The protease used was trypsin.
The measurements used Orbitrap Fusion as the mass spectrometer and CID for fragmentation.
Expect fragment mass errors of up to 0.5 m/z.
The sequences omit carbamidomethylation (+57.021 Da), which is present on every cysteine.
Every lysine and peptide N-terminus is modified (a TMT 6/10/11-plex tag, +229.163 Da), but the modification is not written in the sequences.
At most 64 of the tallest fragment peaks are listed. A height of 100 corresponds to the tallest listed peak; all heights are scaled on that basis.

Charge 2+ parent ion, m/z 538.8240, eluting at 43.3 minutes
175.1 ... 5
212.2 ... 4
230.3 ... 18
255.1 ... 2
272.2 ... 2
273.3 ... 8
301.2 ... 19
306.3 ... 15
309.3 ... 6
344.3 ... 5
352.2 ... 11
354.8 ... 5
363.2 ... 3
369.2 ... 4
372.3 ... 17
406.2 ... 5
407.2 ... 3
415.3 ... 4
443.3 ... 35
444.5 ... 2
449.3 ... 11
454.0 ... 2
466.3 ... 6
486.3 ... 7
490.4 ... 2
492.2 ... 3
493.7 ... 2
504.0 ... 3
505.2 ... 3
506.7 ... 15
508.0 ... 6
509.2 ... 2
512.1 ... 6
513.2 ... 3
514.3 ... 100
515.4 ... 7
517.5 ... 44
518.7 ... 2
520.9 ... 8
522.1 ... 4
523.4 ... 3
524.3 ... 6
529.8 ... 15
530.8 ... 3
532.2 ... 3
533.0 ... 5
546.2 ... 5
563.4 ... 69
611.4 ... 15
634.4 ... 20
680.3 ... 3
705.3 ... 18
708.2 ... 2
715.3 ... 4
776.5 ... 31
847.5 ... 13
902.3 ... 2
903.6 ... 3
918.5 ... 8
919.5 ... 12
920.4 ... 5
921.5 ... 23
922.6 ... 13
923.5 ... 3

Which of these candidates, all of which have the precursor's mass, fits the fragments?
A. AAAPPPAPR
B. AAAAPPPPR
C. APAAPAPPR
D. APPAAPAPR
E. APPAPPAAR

Choose B, AAAAPPPPR.

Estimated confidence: 0.99
Explained peaks: 175.1 [y1], 272.2 [y2], 369.2 [y3], 466.3 [y4], 563.4 [y5], 634.4 [y6], 705.3 [y7], 776.5 [y8], 301.2 [b1], 372.3 [b2], 443.3 [b3], 514.3 [b4], 611.4 [b5], 255.1 [y2-NH3], 352.2 [y3-NH3], 449.3 [y4-NH3], 273.3 [a1], 344.3 [a2], 415.3 [a3], 486.3 [a4], 529.8 [prec-H2O++], 515.4 [b4 isotope]